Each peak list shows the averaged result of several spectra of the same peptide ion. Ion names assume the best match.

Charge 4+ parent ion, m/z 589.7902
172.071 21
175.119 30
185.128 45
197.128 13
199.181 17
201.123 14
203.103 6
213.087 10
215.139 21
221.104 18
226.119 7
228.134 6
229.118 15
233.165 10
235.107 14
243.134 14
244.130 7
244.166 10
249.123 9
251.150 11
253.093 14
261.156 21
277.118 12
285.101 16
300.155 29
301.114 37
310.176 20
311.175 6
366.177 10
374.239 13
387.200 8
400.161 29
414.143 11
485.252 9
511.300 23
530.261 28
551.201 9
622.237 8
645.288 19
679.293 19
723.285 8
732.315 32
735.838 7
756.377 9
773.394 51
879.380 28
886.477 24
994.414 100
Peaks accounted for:
y6 773.39
internal FDH 400.16
y7 886.48
y4 511.30
y2 261.16
b11 2+ 679.29
b2-CH4SO 221.10
b2 285.10
y3 374.24
b3 414.14
internal DHI 366.18
b4 551.20
b5 622.24
y6 2+ 387.20
b6 723.29
b12 2+ 735.84
y2-NH3 244.13
Leading candidate: M[Oxidation]HEHATKFETEIIFDHINK
Estimated confidence: firm, 99%
Mods: oxidation on M1
Molecular formula: C105H158N28O32S
Calculated monoisotopic mass: 2355.1318 Da
Backbone bonds with an ion: 11 of 18
Residues the ladder does not order: M1-H2, K7-E11, F14-D15, N18-K19

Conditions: The sample was prepared from Escherichia coli. Fragmentation was carried out by HCD.